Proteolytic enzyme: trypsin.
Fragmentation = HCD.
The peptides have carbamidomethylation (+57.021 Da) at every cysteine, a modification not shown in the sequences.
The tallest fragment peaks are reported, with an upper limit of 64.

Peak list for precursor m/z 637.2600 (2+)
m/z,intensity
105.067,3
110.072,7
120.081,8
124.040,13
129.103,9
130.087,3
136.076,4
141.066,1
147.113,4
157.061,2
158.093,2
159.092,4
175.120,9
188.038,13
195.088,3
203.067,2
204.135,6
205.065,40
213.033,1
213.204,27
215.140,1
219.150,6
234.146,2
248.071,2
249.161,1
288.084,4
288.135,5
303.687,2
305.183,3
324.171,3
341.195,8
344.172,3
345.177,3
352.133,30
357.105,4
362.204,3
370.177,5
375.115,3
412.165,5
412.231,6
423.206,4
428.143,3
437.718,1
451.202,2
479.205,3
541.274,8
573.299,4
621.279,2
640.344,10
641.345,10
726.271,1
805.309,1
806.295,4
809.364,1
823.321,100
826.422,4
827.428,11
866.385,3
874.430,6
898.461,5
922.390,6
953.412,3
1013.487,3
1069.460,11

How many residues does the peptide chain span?
11 residues.

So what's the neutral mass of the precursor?
The value is 1272.505 Da, the product of (m/z − 1.00728) and 2.

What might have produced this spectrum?
GM[+15.9949]FVPSCSGCR, very strong, 99%

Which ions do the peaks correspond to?
120.081 is Imm-F; 141.066 is b2-CH4SO+; 158.093 is y1-NH3+; 175.120 is y1+; 205.065 is b2+; 248.071 is int SC; 288.135 is b3-CH4SO+; 352.133 is b3+; 412.165 is y7++; 423.206 is a4+; 451.202 is b4+; 479.205 is y4+; 726.271 is y6+; 805.309 is y7-H2O+; 806.295 is y7-NH3+; 823.321 is y7+; 922.390 is y8+; 1069.460 is y9+

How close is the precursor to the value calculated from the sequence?
Taking 637.2598 as the calculated m/z, the error equals +0.4 ppm.